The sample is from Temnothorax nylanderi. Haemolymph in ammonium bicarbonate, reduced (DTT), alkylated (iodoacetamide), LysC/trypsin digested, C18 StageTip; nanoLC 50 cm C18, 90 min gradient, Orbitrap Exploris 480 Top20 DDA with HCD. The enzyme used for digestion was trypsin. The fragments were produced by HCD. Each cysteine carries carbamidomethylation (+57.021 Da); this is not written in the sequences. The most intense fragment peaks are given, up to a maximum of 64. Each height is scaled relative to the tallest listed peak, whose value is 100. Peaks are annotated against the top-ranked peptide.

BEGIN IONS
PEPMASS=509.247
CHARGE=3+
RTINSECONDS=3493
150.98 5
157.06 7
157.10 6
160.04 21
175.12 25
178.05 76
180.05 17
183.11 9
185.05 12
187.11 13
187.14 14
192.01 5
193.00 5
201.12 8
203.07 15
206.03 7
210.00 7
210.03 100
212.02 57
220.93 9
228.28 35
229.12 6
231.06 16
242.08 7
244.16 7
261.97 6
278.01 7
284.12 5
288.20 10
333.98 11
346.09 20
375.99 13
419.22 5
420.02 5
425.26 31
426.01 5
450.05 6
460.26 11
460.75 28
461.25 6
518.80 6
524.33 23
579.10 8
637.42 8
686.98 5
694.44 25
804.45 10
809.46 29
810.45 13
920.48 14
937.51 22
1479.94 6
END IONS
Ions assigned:
| m/z | ion |
|---|---|
| 175.12 | y1 |
| 242.08 | b3-H2O |
| 288.20 | y2 |
| 425.26 | y3 |
| 460.26 | y8-H2O(2+) |
| 460.75 | y8-NH3(2+) |
| 518.80 | y9(2+) |
| 524.33 | y4 |
| 637.42 | y5 |
| 694.44 | y6 |
| 809.46 | y7 |
Peptide: GSDDDVQDGLVHIR - very high, 99%
Elemental formula: C62H100N20O25
Calculated monoisotopic mass: 1524.7168 Da
Bonds covered: 8 of 13
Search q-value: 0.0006
Protein: Eukaryotic translation initiation factor eIF1 (LOC112458172, A0A6J1Q965)
Precursor neutral mass: 1524.719 Da
Stretches of unproven order: G1-D5, V6-Q7